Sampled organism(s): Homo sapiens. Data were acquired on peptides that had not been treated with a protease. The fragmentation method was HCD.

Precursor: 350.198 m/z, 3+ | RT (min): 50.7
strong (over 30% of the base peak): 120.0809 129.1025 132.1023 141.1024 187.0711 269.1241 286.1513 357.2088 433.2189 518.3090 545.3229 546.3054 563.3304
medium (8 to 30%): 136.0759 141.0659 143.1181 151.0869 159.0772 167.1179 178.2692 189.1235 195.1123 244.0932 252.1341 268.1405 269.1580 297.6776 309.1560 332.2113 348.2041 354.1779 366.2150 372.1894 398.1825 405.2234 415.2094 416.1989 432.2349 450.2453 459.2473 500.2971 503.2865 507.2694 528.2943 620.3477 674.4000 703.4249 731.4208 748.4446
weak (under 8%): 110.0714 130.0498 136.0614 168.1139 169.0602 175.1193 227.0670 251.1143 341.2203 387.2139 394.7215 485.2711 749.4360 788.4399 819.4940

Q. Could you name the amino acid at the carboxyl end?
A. Leucine or isoleucine, written L/I.

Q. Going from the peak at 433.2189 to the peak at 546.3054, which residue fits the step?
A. That is a gap of 113.0865, so it matches leucine or isoleucine (L/I) (residue mass 113.0841).

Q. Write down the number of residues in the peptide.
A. It has 9 residues.

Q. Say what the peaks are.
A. 120.0809: F immonium; 132.1023: y1; 159.0772: GE-CO internal; 169.0602: GE-H2O internal; 187.0711: GE internal; 189.1235: y2; 244.0932: GEG internal; 268.1405: b2-H2O; 269.1241: b2-NH3; 286.1513: b2; 357.2088: b6-H2O 2+; 366.2150: b6 2+; 372.1894: KGEG internal; 405.2234: a3; 415.2094: b3-H2O; 433.2189: b3; 450.2453: b8-H2O 2+; 459.2473: b8 2+; 485.2711: y5-H2O; 503.2865: y5; 518.3090: a4; 528.2943: b4-H2O; 546.3054: b4; 674.4000: b5; 703.4249: a6; 731.4208: b6

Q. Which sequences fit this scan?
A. ERFLKGEGL (very high, 99%)

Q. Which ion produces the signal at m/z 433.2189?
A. The peak at m/z 433.2189 is assigned to b3, which represents the first 3 residues (ERF), charge 1+.

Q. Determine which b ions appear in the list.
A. b2, b3, b4, b5, b6 and b8.

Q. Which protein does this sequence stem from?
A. Beta-catenin-like protein 1 (CTNNBL1, Q8WYA6), residues 328 to 336.